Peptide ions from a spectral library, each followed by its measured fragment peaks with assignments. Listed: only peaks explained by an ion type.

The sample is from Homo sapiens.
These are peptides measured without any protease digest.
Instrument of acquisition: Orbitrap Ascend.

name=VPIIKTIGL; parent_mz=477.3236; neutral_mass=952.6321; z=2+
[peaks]
132.10 → 4 y1, 169.13 → 6 a2, 183.15 → 16 PI-CO internal, 187.14 → 1 TI-CO internal, 189.12 → 3 y2, 197.13 → 4 b2, 211.14 → 5 PI internal, 215.14 → 1 TI internal, 242.19 → 1 IK internal, 324.23 → 2 PII internal
343.23 → 1 IKT internal, 423.30 → 1 b4, 452.32 → 2 PIIK internal, 456.32 → 4 IIKT internal, 513.34 → 1 y5-H2O, 531.35 → 7 y5, 553.37 → 2 PIIKT internal, 626.42 → 2 y6-H2O, 644.43 → 28 y6, 666.46 → 2 PIIKTI internal
757.52 → 18 y7, 822.55 → 2 b8, 854.57 → 100 y8, 953.64 → 9 p
Probability: 99%

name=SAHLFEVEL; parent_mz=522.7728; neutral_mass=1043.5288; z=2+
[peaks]
120.08 → 49 immonium F, 132.10 → 40 y1, 243.13 → 73 y2-H2O, 296.14 → 26 b3, 409.22 → 24 b4, 556.29 → 14 b5, 685.33 → 100 b6, 756.41 → 15 a7, 784.40 → 76 b7, 913.44 → 65 b8
Probability: 99%

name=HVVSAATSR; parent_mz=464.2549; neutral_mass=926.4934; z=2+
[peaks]
110.07 → 18 immonium H, 175.12 → 3 y1, 209.14 → 39 a2, 237.13 → 29 b2, 318.19 → 8 b3-H2O, 336.20 → 2 b3, 434.23 → 1 y4, 505.27 → 3 y5, 592.31 → 20 y6, 673.36 → 3 y7-H2O
691.37 → 100 y7, 790.44 → 31 y8, 927.50 → 52 p
Probability: 99%

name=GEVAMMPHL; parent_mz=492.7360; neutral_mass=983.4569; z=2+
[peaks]
110.07 → 22 immonium H, 132.10 → 34 y1, 269.16 → 27 y2, 286.14 → 23 b3, 348.20 → 10 y3-H2O, 366.21 → 95 y3, 497.25 → 14 y4, 628.29 → 52 y5, 699.33 → 100 y6, 798.40 → 22 y7
Probability: 99%

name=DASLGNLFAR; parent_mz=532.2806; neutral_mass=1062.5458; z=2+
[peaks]
120.08 → 25 immonium F, 159.08 → 18 a2, 175.12 → 5 y1, 187.07 → 9 b2, 246.16 → 4 y2, 256.09 → 12 b3-H2O, 274.10 → 14 b3, 369.18 → 5 b4-H2O, 375.20 → 13 NLF internal, 393.23 → 9 y3
430.24 → 4 y8-H2O²⁺, 506.31 → 5 y4, 620.35 → 11 y5, 660.35 → 4 y6-NH3, 677.37 → 100 y6, 790.46 → 26 y7, 877.49 → 35 y8
Probability: 99%